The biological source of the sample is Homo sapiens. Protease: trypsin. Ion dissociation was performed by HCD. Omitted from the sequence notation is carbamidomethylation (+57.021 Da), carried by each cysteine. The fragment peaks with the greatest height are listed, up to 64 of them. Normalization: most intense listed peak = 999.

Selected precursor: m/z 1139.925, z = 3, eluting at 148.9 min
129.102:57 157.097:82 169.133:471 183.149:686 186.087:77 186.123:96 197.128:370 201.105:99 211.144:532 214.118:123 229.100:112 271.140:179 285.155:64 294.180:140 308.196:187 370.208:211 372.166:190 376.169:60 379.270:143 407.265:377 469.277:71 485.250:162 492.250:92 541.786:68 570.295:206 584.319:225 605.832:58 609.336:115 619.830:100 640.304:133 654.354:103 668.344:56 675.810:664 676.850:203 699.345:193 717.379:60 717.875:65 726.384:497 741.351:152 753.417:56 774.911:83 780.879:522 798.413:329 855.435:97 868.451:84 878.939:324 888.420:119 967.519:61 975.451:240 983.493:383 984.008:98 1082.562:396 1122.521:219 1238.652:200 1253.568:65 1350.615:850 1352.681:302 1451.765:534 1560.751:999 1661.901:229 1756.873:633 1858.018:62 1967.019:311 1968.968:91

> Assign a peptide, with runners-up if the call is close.
- YAHLVDVGQVGVNVPIPVPLPMFSFTGSRSSF (confidence 99%)

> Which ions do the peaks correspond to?
1560.75 [y14], 1350.62 [y12], 183.15 [internal PI-CO], 675.81 [y12++], 1756.87 [y16], 1451.77 [b14], 211.14 [internal PI], 780.88 [y14++], 726.38 [b14++], 169.13 [internal VP-CO], 1082.56 [b10], 983.49 [b9], 407.27 [internal VPIP], 197.13 [internal VP], 798.41 [b7], 878.94 [y16++], 1967.02 [y18], 975.45 [y9], 1661.90 [b16], 584.32 [b5], 1122.52 [y10], 370.21 [internal VGVN], 570.30 [b11++], 676.85 [b13++], 1238.65 [b12], 699.35 [b6], 372.17 [b3], 308.20 [internal PIP], 271.14 [internal GVN], 485.25 [b4], 741.35 [y7], 294.18 [internal PVP], 640.30 [y6], 214.12 [internal VN], 888.42 [y8], 229.10 [internal PM], 619.83 [b12++], 201.11 [internal PM-CO], 984.01 [y18++], 855.44 [b8], 186.12 [internal VN-CO], 492.25 [b9++], 774.91 [b15++], 157.10 [internal VG], 186.09 [internal GQ], 541.79 [b10++], 717.88 [b14-NH3++], 1253.57 [y11], 285.16 [internal VGQ], 1858.02 [b18], 376.17 [internal PMF], 717.38 [b14-H2O++], 129.10 [internal VG-CO], 668.34 [b13-NH3++]

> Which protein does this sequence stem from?
Methylmalonate-semialdehyde/malonate-semialdehyde dehydrogenase [acylating], mitochondrial (ALDH6A1, Q02252), residues 460 to 491.

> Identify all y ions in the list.
y6, y7, y8, y9, y10, y11, y12, y14, y16 and y18.

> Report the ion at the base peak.
Ion: y14. m/z: 1560.751. Corresponds to the last 14 residues (PLPMFSFTGSRSSF), charge 1+.

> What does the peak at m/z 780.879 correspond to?
m/z 780.879: y14++, the last 14 residues (PLPMFSFTGSRSSF), charge 2+.